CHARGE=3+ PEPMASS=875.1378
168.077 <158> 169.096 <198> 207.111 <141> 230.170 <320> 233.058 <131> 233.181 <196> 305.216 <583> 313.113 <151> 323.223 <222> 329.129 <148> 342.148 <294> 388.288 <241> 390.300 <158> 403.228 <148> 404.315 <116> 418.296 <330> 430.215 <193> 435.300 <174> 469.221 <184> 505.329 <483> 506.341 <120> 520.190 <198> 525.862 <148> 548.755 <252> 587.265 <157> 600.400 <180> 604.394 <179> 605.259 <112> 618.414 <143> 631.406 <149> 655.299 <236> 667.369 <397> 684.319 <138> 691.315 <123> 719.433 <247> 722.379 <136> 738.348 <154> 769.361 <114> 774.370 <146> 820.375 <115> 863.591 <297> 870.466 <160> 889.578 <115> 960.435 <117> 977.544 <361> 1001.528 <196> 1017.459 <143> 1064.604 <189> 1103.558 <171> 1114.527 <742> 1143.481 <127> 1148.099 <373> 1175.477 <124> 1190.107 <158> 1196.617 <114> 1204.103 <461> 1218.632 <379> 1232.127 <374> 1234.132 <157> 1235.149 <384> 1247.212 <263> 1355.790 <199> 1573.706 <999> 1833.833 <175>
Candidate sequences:
- [TMTpro]-ISIK[TMTpro]PTC[Carbamidomethyl]TPGWQGWNNR [99%]
Modified residues: a TMTpro tag on the N-terminus, a TMTpro tag on K4 and carbamidomethylation on C7
Calculated mass: 2622.3986 Da
Mass error: -2.7 ppm
Cleavages seen: 8 of 16
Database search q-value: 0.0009
Taxon: Homo sapiens
Stretches of unproven order: P5-T8, Q12-R17
Peak annotations: y13 at 1573.706; y9 at 1114.527; cleaved tag at 305.216; b2 at 505.329; b1 at 418.296; int PGWQ at 469.221; b3-H2O at 600.400; y16^2+ at 1103.558; a1 at 390.300; int K[TMTpro]PT at 631.406; b4^2+ at 525.862; y6 at 774.370; b3 at 618.414; y8 at 1017.459; y7 at 960.435

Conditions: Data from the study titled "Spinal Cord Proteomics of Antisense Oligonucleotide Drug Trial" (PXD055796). The sample derives from Homo sapiens. Sample details: run type: fraction series; material: spinal cord tissue; extract: high-pH reversed-phase peptide fraction; fraction: 43. The digestion used trypsin. Data were collected with HCD fragmentation on Orbitrap Astral.